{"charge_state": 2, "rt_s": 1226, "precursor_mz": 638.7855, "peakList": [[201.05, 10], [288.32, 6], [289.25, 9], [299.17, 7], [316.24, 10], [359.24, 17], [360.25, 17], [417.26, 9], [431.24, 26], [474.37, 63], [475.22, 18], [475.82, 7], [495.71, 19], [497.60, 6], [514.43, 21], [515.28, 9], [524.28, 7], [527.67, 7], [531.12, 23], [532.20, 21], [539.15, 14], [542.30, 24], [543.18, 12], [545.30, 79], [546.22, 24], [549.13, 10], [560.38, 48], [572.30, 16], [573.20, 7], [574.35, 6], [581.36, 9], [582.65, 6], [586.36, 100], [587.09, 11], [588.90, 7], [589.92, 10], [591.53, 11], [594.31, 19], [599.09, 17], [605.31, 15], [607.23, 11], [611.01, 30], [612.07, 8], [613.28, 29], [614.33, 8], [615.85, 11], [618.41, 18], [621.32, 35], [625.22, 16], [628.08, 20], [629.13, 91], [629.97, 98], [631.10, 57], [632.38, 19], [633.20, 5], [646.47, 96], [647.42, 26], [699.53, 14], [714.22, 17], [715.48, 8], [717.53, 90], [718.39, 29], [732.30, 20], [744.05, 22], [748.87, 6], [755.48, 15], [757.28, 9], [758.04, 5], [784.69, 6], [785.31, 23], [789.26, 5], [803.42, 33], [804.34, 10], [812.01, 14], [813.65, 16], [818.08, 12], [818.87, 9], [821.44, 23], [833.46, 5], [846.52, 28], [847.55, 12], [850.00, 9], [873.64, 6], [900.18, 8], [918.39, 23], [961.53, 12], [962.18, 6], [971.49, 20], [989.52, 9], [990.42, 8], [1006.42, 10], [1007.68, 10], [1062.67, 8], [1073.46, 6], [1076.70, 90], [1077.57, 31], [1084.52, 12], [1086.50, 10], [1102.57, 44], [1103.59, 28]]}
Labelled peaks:
| m/z | ion |
|---|---|
| 474.37 | y4 |
| 545.30 | y5 |
| 646.47 | y6 |
| 717.53 | y7 |
| 846.52 | y8 |
| 961.53 | y9 |
| 1076.70 | y10 |
| 201.05 | b2 |
| 316.24 | b3 |
| 431.24 | b4 |
| 560.38 | b5 |
| 732.30 | b7 |
| 803.42 | b8 |
| 918.39 | b9 |
| 989.52 | b10 |
| 1102.57 | b11 |
| 699.53 | y7-H2O |
| 299.17 | b3-NH3 |
| 542.30 | b5-H2O |
| 613.28 | b6-H2O |
| 785.31 | b8-H2O |
| 971.49 | b10-H2O |
| 1084.52 | b11-H2O |
| 359.24 | y3 or y7²⁺ |
| 629.97 | precursor-H2O²⁺ |
| 475.22 | y4+i |
| 546.22 | y5+i |
| 614.33 | b6-H2O+i |
| 647.42 | y6+i |
| 718.39 | y7+i |
| 804.34 | b8+i |
| 847.55 | y8+i |
| 1077.57 | y10+i |
| 1103.59 | b11+i |
Putative IDs:
* AEDDEATADAIR (firm, 99%)
PTMs: none
Chemical formula: C50H81N15O24
Theoretical neutral mass: 1275.5579 Da
Mass error: -1.1 ppm
Share of listed intensity explained: 53%
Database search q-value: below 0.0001
Protein: Uncharacterized protein (B2M23_09860, A0AAC9QTX0)
Order not fixed by the main ion series: A1-E2

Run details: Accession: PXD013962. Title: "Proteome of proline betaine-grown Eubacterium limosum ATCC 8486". The sample material stems from Eubacterium limosum. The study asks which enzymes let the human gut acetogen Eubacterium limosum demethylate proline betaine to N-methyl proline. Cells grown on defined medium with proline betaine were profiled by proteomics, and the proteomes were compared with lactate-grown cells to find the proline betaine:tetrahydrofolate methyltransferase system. Conditions of this sample: strain: ATCC 8486; material: cells; medium: defined medium with 50 mM proline betaine; treatment: growth substrate proline betaine. The peptides result from digestion with trypsin. Spectrometer: Orbitrap Fusion. The fragment scans are low resolution (about ±0.5 m/z).